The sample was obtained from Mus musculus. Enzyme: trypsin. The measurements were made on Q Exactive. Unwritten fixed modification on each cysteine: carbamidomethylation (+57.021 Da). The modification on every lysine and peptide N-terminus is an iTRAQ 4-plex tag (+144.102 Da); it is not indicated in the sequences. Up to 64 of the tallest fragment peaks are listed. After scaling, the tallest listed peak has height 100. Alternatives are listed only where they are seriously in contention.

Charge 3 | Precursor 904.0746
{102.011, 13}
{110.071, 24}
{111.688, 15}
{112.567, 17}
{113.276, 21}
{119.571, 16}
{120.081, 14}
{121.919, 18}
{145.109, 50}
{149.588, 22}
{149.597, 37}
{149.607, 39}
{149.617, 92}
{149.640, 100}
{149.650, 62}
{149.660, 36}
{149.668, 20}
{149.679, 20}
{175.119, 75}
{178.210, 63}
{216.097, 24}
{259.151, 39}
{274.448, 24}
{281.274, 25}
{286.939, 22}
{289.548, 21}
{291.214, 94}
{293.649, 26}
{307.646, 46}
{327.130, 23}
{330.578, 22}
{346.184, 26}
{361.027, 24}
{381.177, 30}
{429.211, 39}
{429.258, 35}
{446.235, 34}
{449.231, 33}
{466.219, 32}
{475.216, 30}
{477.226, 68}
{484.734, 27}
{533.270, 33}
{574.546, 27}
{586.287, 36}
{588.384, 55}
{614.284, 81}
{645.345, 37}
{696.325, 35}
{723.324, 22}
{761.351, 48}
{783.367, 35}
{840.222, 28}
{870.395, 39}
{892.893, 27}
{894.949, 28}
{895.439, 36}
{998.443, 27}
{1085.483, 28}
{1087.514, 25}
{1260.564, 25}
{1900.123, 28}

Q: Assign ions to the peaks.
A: 175.119 y1 +R, 446.235 y4 +PSS, 533.270 y5 +S, 696.325 y6 +Y, 783.367 y7 +S, 870.395 y8 +S, 998.443 y9 +Q, 1085.483 y10 +S, 346.184 b2 +SN, 477.226 b3 +M, 614.284 b4 +H, 307.646 b4²⁺, 761.351 b5 +F, 381.177 b5²⁺, 475.216 b7²⁺ +TS, 429.211 y4-NH3, 466.219 b7-H2O²⁺, 449.231 a3, 586.287 a4, 216.097 TGG internal, 110.071 imm H, 120.081 imm F, 145.109 whole tag

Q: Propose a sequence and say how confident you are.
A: SNMHFTSSSTGGLSSSQSSYSPSSR (confident, 99%)